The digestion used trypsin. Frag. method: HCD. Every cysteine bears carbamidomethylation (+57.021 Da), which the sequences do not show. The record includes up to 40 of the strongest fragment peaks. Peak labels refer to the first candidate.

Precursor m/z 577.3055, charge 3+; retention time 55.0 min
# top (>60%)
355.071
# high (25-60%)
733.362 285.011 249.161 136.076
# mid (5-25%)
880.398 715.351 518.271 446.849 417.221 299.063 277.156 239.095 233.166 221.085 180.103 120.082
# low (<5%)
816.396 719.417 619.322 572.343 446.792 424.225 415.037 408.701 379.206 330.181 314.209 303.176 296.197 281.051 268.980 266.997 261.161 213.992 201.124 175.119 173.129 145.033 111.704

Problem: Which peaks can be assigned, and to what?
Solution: y1 175.119; y2 303.176; y3 417.221; y4 518.271; y5 619.322; y7 733.362; y8 880.398; b2 277.156; b3 424.225; y7-H2O 715.351; y8-CH4SO 816.396; b6-H2O 719.417; a2 249.161; internal-IS-CO 173.129; internal-IS 201.124; internal-FI-CO 233.166; internal-FI 261.161; internal-ISL-H2O 296.197; internal-ISL 314.209; imm. F 120.082; imm. Y 136.076

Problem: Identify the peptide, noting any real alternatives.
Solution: LYFISLLM(ox)GGTTNQR, probability 0.99

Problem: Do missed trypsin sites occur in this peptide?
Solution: No site was missed.

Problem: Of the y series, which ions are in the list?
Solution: y1, y2, y3, y4, y5, y7 and y8.

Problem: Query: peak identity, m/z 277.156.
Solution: Assignment for m/z 277.156: b2, i.e. the first 2 residues (LY), charge 1+.